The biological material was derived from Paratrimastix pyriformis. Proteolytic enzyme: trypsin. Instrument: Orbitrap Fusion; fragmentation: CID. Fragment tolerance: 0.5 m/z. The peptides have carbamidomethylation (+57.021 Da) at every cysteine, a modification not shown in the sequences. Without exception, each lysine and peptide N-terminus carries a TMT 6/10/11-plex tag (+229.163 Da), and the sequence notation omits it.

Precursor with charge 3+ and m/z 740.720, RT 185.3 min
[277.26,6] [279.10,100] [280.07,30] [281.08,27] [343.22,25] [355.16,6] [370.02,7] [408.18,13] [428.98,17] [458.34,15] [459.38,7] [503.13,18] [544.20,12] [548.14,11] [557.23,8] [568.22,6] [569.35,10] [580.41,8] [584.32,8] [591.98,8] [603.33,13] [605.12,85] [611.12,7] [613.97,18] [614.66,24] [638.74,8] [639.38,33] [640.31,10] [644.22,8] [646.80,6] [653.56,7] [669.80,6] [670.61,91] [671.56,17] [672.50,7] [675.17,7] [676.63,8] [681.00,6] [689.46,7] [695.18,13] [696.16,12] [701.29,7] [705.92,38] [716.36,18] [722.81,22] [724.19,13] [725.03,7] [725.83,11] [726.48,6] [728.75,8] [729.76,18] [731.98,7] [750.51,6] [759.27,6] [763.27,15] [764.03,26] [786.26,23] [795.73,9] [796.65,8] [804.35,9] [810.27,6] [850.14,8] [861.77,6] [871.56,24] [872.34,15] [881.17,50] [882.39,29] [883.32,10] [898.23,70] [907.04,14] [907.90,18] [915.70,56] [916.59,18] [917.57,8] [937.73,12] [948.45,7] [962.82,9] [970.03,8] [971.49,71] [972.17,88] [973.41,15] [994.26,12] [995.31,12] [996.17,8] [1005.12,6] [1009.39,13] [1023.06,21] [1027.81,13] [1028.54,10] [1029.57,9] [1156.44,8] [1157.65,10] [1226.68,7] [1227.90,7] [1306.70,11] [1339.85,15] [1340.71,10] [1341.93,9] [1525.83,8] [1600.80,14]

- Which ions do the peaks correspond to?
  279.10 y2 | 408.18 y3 | 580.41 y5 | 695.18 y6 | 881.17 y7 | 994.26 y8 | 343.22 b1 | 568.22 b4 | 639.38 b5 | 786.26 b6 | 915.70 b7 | 557.23 b9²⁺ | 1226.68 b10 | 613.97 b10²⁺ | 1339.85 b11 | 670.61 b11²⁺ | 1525.83 b12 | 763.27 b12²⁺ | 871.56 b14²⁺ | 907.04 b15²⁺ | 971.49 b16²⁺ | 898.23 b15-H2O²⁺ | 640.31 b5 isotope | 916.59 b7 isotope | 1340.71 b11 isotope

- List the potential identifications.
  LPAGAFEPTLLWDTAEPY
Confidence in the match: 99%